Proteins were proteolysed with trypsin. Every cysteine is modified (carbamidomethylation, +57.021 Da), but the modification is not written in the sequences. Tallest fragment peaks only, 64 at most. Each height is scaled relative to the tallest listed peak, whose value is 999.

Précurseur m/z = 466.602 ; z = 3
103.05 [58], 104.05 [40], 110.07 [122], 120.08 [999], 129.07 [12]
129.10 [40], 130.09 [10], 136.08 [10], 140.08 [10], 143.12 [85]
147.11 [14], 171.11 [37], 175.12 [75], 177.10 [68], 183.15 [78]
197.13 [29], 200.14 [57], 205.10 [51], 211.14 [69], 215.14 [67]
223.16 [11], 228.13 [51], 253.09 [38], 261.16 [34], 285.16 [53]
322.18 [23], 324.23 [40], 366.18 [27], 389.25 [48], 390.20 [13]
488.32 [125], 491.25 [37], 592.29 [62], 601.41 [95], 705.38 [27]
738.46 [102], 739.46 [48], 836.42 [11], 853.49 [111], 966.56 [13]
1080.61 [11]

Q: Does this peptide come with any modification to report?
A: Modifications to report: none.

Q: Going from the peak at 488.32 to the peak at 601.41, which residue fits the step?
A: Gap: 113.09 | Match: leucine or isoleucine (L/I) | Residue mass: 113.08

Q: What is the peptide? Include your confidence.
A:
- FGLNIDHIVTLR - very high

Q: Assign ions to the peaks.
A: H immonium = 110.07, F immonium = 120.08, int(GL-28) = 143.12, int(GL) = 171.11, y1 = 175.12, a2 = 177.10, int(TL-18) = 197.13, int(LN-28) = 200.14, b2 = 205.10, int(TL) = 215.14, int(LN) = 228.13, int(DH) = 253.09, int(GLN) = 285.16, int(IDH) = 366.18, y3 = 389.25, b7-18^2 = 390.20, y4 = 488.32, y5 = 601.41, y6 = 738.46, y6+i = 739.46, y7 = 853.49, y8 = 966.56, y9 = 1080.61

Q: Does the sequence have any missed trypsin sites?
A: No missed cleavages.

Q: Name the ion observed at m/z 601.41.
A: m/z 601.41 is labelled y5, which refers to the last 5 residues (IVTLR), charge 1+.